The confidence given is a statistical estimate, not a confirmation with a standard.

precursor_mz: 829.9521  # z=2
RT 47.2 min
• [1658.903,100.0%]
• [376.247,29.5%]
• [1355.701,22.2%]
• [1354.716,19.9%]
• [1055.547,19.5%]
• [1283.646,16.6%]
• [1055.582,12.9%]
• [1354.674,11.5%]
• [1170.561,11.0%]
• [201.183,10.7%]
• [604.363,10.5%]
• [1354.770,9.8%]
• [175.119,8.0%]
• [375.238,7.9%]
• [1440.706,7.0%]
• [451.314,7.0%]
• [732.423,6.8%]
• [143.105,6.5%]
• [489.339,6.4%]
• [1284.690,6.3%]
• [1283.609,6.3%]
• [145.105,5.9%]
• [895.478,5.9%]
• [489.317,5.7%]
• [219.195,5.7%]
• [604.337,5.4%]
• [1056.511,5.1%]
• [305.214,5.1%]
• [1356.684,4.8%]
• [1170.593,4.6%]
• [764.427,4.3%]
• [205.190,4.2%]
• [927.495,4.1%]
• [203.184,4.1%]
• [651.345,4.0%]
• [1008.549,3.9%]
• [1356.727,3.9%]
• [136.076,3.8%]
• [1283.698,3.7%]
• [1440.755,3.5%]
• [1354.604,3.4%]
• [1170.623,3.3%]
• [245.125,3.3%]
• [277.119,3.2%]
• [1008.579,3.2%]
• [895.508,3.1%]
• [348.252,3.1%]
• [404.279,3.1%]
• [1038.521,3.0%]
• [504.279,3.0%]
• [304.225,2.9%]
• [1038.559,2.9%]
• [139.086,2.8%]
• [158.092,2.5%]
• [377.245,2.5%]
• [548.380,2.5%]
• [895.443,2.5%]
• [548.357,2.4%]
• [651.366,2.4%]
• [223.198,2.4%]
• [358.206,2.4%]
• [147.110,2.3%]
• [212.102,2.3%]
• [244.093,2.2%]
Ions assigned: y1 +R (175.119); y3 +LS (375.238); y4 +E (504.279); y5 +F (651.345); y6 +I (764.427); y7 +Y (927.495); y8 +Q (1055.547); y9 +D (1170.593); y10 +I (1283.646); b1 +(itraq8)-A (376.247); b2 +I (489.339); b3 +D (604.363); b4 +Q (732.423); b5 +Y (895.478); b6 +I (1008.579); b8 +FE (1284.690); y1-NH3 (158.092); y2-NH3 (245.125); y3-NH3 (358.206); y8-NH3 (1038.521); a1 (348.252); prec (1658.903); Imm-Y (136.076); intact tag (305.214)
Sequence: (itraq8)-AIDQYIFELSR
Assignment confidence: 99%
Mods: an iTRAQ 8-plex tag on the N-terminus; Elemental formula: C69[13C]7H119N18[15N]O22; Theoretical neutral mass: 1657.8982 Da; Explained intensity: 54%; Bonds covered: 9 of 10; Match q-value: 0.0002; Protein match: Vitamin D-binding protein (GC, A0ABI7XRM3); Residues: 342-352; Order not shown by the fragments: L9-S10

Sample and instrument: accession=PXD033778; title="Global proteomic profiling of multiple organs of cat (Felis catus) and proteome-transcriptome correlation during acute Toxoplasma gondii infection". Organism: Felis catus. Conditions of this sample: time: 7 days post-infection. Digestion was done with trypsin. Mass spectrometer used: TripleTOF 5600.